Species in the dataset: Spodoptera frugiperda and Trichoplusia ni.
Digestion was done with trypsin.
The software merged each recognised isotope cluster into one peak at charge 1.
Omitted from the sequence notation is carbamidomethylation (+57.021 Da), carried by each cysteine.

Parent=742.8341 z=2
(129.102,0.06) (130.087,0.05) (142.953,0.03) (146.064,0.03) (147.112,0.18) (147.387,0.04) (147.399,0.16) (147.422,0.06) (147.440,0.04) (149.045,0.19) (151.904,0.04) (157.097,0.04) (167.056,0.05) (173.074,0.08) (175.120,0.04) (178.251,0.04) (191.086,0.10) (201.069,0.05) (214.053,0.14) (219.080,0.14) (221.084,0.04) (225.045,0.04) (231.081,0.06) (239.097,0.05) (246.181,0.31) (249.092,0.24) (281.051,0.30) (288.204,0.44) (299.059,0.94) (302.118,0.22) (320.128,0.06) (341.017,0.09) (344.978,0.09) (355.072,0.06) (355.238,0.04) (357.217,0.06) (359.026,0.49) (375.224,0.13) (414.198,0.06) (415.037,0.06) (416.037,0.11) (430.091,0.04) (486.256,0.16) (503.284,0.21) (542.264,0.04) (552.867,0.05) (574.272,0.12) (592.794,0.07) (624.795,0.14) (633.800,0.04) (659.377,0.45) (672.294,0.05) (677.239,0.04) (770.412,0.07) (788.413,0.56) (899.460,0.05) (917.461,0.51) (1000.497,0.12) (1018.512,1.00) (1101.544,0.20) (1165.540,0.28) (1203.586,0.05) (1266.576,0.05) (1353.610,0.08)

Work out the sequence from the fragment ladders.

In neutral form, the 2+ precursor at m/z 742.8341 has a mass of 1483.654 Da.

y ions: C-terminus first, starting mass water plus a proton (19.018):
y1 147.112: +128.094 = K
y2 246.181: +99.069 = V
y3 375.224: +129.043 = E
y4 503.284: +128.060 = Q
y(n) 659.377: +156.093 = a gap, perhaps R, or G + V
y(n) 788.413: +129.036 = E
y(n) 917.461: +129.048 = E
y(n) 1018.512: +101.051 = T
y(n) 1165.540: +147.028 = M(+15.99)
y(n) 1266.576: +101.036 = T
y(n) 1353.610: +87.034 = S
Remainder from the last y ion to MH+: 131.05 = M

b ladder, starting at 1.007 for a proton, read from the N-terminus:
b2 219.080: +218.073 = a gap, perhaps A + M(+15.99), or M + S
b3 320.128: +101.048 = T

Reading, N- to C-terminus: MSTM[Oxidation]TEE<gap 156.093>QEVK (unresolved stretches are given as masses).

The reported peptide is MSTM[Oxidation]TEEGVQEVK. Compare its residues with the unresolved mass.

GV accounts for the 156.093 gap (calc. 156.090).
Total: 1483.653 Da calculated, 1483.654 Da from the precursor.

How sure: 99%
Peak identities: 129.102 y1-H2O; 130.087 y1-NH3; 147.112 y1; 157.097 internal GV; 191.086 a2; 201.069 b2-H2O; 219.080 b2; 231.081 internal TM[Oxidation]-H2O; 246.181 y2; 249.092 internal TM[Oxidation]; 302.118 b3-H2O; 320.128 b3; 357.217 y3-H2O; 375.224 y3; 414.198 internal EGVQ; 486.256 y4-NH3; 503.284 y4; 574.272 y10-H2O^2; 624.795 y11-H2O^2; 633.800 y11^2; 659.377 y6; 770.412 y7-H2O; 788.413 y7; 899.460 y8-H2O; 917.461 y8; 1000.497 y9-H2O; 1018.512 y9; 1101.544 y10-CH4SO; 1165.540 y10; 1266.576 y11; 1353.610 y12